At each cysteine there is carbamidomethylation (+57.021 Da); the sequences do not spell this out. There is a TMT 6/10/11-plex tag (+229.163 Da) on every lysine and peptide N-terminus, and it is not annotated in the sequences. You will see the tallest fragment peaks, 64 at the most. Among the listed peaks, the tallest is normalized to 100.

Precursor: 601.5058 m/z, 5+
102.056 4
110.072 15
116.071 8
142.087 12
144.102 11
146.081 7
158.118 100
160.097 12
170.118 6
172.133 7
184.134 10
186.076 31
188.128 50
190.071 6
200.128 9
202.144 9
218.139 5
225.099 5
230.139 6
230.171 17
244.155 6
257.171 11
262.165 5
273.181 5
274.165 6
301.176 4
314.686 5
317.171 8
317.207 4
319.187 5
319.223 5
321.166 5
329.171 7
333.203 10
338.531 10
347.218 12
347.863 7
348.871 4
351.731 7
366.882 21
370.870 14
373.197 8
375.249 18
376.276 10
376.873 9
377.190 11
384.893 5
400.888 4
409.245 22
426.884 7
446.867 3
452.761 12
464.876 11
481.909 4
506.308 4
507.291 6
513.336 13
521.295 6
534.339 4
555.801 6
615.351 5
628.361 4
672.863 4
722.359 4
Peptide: KDDSHSAEDSEDEKDDHK
Confidence in the match: 99%
Alternatives: nothing close
Modifications: only the fixed ones
Chemical formula: C113[13C]16H203N29[15N]4O48
Theoretical neutral mass: 3002.4876 Da
Bonds covered: 11 of 17
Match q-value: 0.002
From protein: Nuclear ubiquitous casein and cyclin-dependent kinase substrate 1 (Nucks1, Q80XU3)
Species: Mus musculus
Neutral mass: 3002.493 Da
Order taken from the database: K1-D2, A7-D9, S10-E11, E13-D15
Peak identities: {"102.056": "imm. E", "110.072": "imm. H", "230.171": "tag ion", "257.171": "y2++", "314.686": "y3++", "347.863": "b5+++", "351.731": "b2++", "376.276": "y1", "376.873": "b6+++", "409.245": "b3++", "452.761": "b4++", "481.909": "b9+++", "513.336": "y2", "521.295": "b5++", "555.801": "b6-H2O++", "615.351": "y6++", "628.361": "y3", "672.863": "y7++", "722.359": "b9++"}

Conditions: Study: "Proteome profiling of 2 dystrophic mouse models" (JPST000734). Sample organism: Mus musculus. The proteins were cleaved with trypsin. Acquisition details: instrument Q Exactive, fragmentation HCD.